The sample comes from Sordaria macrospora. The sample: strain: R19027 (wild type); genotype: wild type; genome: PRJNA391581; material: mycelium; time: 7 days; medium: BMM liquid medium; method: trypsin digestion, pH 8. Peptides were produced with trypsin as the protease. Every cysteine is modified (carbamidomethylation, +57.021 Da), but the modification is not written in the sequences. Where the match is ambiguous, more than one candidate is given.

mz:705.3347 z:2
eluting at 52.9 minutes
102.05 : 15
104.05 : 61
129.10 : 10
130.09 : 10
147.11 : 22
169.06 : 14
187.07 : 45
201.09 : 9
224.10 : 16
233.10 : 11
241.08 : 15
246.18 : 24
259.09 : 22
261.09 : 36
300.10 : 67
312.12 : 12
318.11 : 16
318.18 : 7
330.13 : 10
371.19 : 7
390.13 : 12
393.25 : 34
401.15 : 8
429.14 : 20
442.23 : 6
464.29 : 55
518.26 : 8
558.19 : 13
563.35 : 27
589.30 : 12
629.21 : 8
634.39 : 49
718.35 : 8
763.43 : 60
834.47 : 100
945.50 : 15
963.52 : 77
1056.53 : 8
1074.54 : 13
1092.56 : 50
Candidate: EGMEEAEAVAFVK
Confidence: 99%
Formula: C61H96N14O22S | Intensity explained: 91% | Cleavages seen: 11 of 12 | Protein: Proteasome subunit beta (SMACR_08650, A0A8S8ZKE0) | Protein positions: 174-186 | Protein's organism: Sordaria macrospora | Observed mass: 1408.655 Da | Residues the ladder does not order: E1-G2
Assigned peaks: 834.47 (y8), 963.52 (y9), 300.10 (b3-H2O), 104.05 (imm. M), 763.43 (y7), 464.29 (y4), 1092.56 (y10), 634.39 (y6), 187.07 (b2), 261.09 (internal ME), 393.25 (y3), 563.35 (y5), 246.18 (y2), 147.11 (y1), 259.09 (internal EE), 429.14 (b4-H2O), 318.11 (b3), 241.08 (internal EE-H2O), 945.50 (y9-H2O), 169.06 (b2-H2O), 1074.54 (y10-H2O), 558.19 (b5-H2O), 312.12 (internal EEA-H2O), 390.13 (internal MEE), 233.10 (internal ME-CO), 129.10 (y1-H2O), 130.09 (y1-NH3), 330.13 (internal EEA), 201.09 (internal EA), 318.18 (internal VAF), 371.19 (internal AEAV)